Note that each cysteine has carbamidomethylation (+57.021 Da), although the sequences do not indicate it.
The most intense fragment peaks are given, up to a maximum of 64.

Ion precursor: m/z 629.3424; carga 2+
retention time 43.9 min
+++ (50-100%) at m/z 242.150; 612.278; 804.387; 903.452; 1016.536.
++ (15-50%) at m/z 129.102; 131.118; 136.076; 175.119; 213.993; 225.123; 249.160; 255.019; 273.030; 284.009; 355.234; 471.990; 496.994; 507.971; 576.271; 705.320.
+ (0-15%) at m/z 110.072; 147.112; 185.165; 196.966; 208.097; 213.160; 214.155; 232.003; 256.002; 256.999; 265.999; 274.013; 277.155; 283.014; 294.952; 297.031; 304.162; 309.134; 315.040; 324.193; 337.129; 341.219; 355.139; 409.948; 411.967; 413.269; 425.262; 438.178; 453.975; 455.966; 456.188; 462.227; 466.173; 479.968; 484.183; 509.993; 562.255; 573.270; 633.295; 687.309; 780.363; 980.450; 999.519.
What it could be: {"LQLVVENSAQ(deam)R": "firm"}
Mods: deamidation on Q10
Calculated monoisotopic mass: 1256.6725 Da
Protein match: Coiled-coil domain-containing protein 22 (CCDC22, O60826)
Location: 403-413
Stretches of unproven order: L1-Q2, S8-A9
Peak assignments:
175.119 → y_1
185.165 → int. LV-CO
213.160 → int. LV
214.155 → a_2
225.123 → b_2-NH3
242.150 → b_2
304.162 → y_2
341.219 → int. QLV
355.234 → b_3
462.227 → y_4
576.271 → y_5
687.309 → y_6-H2O
705.320 → y_6
804.387 → y_7
903.452 → y_8
999.519 → y_9-NH3
1016.536 → y_9

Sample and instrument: The sample is from Homo sapiens. Digestion: trypsin. Fragmentation was done with HCD.